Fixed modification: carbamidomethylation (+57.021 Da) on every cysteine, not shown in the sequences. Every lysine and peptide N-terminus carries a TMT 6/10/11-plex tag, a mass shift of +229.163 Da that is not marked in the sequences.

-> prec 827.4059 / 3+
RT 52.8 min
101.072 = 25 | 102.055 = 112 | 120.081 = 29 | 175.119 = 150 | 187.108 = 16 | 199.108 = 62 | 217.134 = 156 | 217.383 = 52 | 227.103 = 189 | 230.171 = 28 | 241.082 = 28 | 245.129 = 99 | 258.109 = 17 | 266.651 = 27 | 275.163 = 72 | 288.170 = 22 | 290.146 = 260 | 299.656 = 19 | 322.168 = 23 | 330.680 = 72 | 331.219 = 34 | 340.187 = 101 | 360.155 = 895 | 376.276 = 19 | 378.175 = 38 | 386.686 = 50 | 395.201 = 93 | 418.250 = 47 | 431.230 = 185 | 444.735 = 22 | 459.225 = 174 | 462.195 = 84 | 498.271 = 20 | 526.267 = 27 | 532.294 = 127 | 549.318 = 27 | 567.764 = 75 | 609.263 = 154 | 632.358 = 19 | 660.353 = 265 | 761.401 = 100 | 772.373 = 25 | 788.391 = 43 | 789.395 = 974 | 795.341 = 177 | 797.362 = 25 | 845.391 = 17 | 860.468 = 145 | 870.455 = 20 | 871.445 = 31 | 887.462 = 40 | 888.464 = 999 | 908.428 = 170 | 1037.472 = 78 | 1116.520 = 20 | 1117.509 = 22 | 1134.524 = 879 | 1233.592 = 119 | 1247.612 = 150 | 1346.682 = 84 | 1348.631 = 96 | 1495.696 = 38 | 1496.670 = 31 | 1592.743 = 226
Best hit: TSNQEVPFDVPELWFGDDR
Match confidence: 0.99
PTMs: only the fixed ones; Elemental formula: C109[13C]4H163N26[15N]O36; Precursor error: +4.0 ppm; Intensity explained: 87%; Bond coverage: 16 of 18; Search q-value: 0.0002
Ion assignments:
101.072 = 25 imm Q | 102.055 = 112 imm E | 120.081 = 29 imm F | 175.119 = 150 y1 | 187.108 = 16 unassigned | 199.108 = 62 int(PE-CO) | 217.134 = 156 int(PF-CO) | 217.383 = 52 unassigned | 227.103 = 189 int(PE) | 230.171 = 28 whole tag | 241.082 = 28 unassigned | 245.129 = 99 int(PF) | 258.109 = 17 int(QE) | 266.651 = 27 unassigned | 275.163 = 72 unassigned | 288.170 = 22 unassigned | 290.146 = 260 y2 | 299.656 = 19 unassigned | 322.168 = 23 unassigned | 330.680 = 72 unassigned | 331.219 = 34 b1 | 340.187 = 101 int(PEL) | 360.155 = 895 int(PFD) | 376.276 = 19 unassigned | 378.175 = 38 unassigned | 386.686 = 50 unassigned | 395.201 = 93 unassigned | 418.250 = 47 b2 | 431.230 = 185 unassigned | 444.735 = 22 unassigned | 459.225 = 174 int(VPFD) | 462.195 = 84 y4 | 498.271 = 20 unassigned | 526.267 = 27 int(PELW) | 532.294 = 127 b3 | 549.318 = 27 unassigned | 567.764 = 75 y9^2 | 609.263 = 154 y5 | 632.358 = 19 a4 | 660.353 = 265 b4 | 761.401 = 100 a5 | 772.373 = 25 b5-NH3 | 788.391 = 43 unassigned | 789.395 = 974 b5 | 795.341 = 177 y6 | 797.362 = 25 unassigned | 845.391 = 17 unassigned | 860.468 = 145 a6 | 870.455 = 20 b6-H2O | 871.445 = 31 b6-NH3 | 887.462 = 40 unassigned | 888.464 = 999 b6 | 908.428 = 170 y7 | 1037.472 = 78 y8 | 1116.520 = 20 y9-H2O | 1117.509 = 22 unassigned | 1134.524 = 879 y9 | 1233.592 = 119 y10 | 1247.612 = 150 b9 | 1346.682 = 84 b10 | 1348.631 = 96 unassigned | 1495.696 = 38 y12 | 1496.670 = 31 unassigned | 1592.743 = 226 y13

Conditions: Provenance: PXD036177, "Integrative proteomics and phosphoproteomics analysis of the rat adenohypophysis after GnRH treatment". The sample was obtained from Rattus norvegicus. Conditions of this sample: material: adenohypophysis; multiplexed conditions: negative control and GnRH (gonadorelin) treated. Digestion of the proteins employed trypsin. Fragment spectra were generated by HCD and measured on Q Exactive HF.